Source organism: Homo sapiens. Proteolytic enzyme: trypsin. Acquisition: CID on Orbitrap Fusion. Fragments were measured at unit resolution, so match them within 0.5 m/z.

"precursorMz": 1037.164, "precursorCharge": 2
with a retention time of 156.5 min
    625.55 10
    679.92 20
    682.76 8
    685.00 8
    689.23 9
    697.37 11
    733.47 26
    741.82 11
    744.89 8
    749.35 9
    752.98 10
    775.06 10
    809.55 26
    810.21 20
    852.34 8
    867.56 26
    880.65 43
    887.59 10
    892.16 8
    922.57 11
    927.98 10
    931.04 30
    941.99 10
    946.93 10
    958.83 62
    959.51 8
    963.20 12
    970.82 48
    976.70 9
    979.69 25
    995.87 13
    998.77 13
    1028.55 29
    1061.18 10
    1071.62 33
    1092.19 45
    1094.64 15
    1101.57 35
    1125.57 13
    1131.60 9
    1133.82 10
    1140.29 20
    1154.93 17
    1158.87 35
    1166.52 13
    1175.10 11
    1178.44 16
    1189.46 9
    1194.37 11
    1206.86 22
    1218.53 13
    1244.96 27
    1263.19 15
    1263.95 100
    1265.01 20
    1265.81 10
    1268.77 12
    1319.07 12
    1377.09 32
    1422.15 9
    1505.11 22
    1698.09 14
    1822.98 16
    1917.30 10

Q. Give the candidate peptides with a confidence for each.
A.
1. VISGVLQLGNIVFK(+229.16)K(+229.16) (high)

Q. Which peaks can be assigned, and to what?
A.
mz,ion
689.23,y8^2+
697.37,b7
733.47,y2
752.98,y9^2+
809.55,y10^2+
867.56,b9
880.65,y3
887.59,y12^2+
931.04,y13^2+
979.69,y4
1028.55,parent-18^2+
1094.64,b11
1206.86,y6
1263.95,y7
1265.01,y7 isotope
1377.09,y8
1505.11,y9
1698.09,b14

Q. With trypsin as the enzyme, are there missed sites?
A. missed=1; after K14.

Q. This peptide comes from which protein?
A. Myosin-9 (MYH9, P35579), residues 342 to 356.

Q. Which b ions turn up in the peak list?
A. b7, b9, b11 and b14.

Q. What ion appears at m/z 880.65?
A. Ion: y3. m/z: 880.65. Corresponds to the last 3 residues (FKK), charge 1+.